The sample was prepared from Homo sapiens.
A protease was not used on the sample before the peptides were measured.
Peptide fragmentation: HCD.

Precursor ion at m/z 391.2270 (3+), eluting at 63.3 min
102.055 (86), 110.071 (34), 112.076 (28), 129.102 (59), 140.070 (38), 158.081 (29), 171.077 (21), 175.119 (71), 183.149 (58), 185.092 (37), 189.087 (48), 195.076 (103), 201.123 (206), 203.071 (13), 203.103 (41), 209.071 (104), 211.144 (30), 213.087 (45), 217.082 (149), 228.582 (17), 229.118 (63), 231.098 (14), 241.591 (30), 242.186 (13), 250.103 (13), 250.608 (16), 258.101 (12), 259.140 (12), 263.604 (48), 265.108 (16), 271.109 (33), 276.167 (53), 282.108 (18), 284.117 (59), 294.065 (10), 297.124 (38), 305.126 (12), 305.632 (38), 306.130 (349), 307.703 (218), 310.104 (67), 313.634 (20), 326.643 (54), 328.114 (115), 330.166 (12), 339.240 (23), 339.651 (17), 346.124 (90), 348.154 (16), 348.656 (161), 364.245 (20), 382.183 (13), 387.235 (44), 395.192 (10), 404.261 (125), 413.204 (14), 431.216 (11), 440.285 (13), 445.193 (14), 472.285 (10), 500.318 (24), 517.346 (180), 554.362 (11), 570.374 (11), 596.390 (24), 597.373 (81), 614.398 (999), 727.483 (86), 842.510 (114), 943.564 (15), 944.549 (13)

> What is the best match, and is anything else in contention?
- VETDIPLKTR | 0.99

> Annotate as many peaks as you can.
imm. E: 102.055
y1: 175.119
int(IP-CO): 183.149
int(TD-CO): 189.087
a2: 201.123
int(ET-CO): 203.103
int(IP): 211.144
int(ET-H2O): 213.087
int(TD): 217.082
b2: 229.118
int(ET): 231.098
int(LK): 242.186
y2-NH3: 259.140
y2: 276.167
y5 2+: 307.703
int(ETD-H2O): 328.114
b3: 330.166
int(PLK): 339.240
int(ETD): 346.124
y6 2+: 364.245
y3-NH3: 387.235
y3: 404.261
int(PLKT): 440.285
b4: 445.193
y8 2+: 472.285
y4-NH3: 500.318
y4: 517.346
y5-H2O: 596.390
y5-NH3: 597.373
y5: 614.398
y6: 727.483
y7: 842.510
y8: 943.564

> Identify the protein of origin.
Nuclear factor of activated T-cells, cytoplasmic 3 (NFATC3, Q12968), residues 332 to 341.

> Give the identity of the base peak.
m/z 614.398 is identified as y5, representing the last 5 residues (PLKTR), charge 1+.